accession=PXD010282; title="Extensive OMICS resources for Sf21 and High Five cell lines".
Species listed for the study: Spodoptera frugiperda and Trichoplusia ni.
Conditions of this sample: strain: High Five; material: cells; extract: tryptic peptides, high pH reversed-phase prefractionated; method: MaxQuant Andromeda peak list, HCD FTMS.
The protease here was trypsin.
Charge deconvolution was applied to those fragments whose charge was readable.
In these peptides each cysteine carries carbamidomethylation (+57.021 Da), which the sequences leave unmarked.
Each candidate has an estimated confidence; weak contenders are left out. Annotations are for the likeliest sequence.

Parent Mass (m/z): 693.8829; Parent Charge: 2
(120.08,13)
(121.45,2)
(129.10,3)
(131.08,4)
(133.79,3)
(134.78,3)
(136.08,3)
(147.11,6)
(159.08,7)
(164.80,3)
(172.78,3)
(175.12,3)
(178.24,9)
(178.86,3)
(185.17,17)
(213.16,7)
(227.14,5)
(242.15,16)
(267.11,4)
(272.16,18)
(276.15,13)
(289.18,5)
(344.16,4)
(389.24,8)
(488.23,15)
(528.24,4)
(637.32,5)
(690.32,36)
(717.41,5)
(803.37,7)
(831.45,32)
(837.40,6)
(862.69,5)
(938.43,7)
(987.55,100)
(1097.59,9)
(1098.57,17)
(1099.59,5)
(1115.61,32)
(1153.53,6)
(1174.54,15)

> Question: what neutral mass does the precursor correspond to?
Mass (neutral) 1385.751 Da, computed as (m/z − 1.00728) × 2.

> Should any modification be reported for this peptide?
No, there is none to report.

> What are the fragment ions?
y1-H2O+ = 129.10, a2+ = 131.08, y1+ = 147.11, b2+ = 159.08, VL-CO internal = 185.17, VL internal = 213.16, LQ internal = 242.15, b3+ = 272.16, y2+ = 276.15, NTQ internal = 344.16, y3+ = 389.24, y6+ = 717.41, y7+ = 831.45, y9+ = 987.55, y10-H2O+ = 1097.59, y10-NH3+ = 1098.57, y10+ = 1115.61

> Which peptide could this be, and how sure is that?
SALQGVNTQVLEK - 99%

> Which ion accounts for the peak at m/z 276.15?
mz=276.15; ion=y2+; description=the last 2 residues (EK), charge 1+

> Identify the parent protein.
Uncharacterized protein LOC113494126 isoform X1 (LOC113494126, A0A7E5VIJ3, Trichoplusia ni), residues 6906 to 6918.